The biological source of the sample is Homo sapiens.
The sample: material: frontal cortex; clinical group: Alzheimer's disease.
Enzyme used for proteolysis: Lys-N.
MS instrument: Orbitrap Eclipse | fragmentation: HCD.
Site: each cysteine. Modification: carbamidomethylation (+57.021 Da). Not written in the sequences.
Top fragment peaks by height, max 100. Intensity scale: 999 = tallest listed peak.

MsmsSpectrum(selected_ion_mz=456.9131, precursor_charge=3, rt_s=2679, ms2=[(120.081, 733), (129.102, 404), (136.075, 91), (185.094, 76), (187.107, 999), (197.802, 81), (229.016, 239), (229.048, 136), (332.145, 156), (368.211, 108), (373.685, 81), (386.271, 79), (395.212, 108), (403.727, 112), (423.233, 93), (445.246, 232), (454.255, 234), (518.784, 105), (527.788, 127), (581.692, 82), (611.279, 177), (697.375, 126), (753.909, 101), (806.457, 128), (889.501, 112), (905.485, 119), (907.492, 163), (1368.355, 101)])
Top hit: KIEHLNATFQPA [90%]
Mods: none
Elemental formula: C62H97N17O18
Error: -1.7 ppm
Intensity explained: 60%
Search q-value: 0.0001
From protein: Arf-GAP with dual PH domain-containing protein 1 (ADAP1, O75689)
Observed mass: 1367.717 Da
Marked peaks: immonium F = 120.081; y2 = 187.107; b6²⁺ = 368.211; b7-NH3²⁺ = 395.212; b7²⁺ = 403.727; b8-H2O²⁺ = 445.246; b8²⁺ = 454.255; b9-H2O²⁺ = 518.784; b9²⁺ = 527.788; b7 = 806.457; b8-H2O = 889.501; b8 = 907.492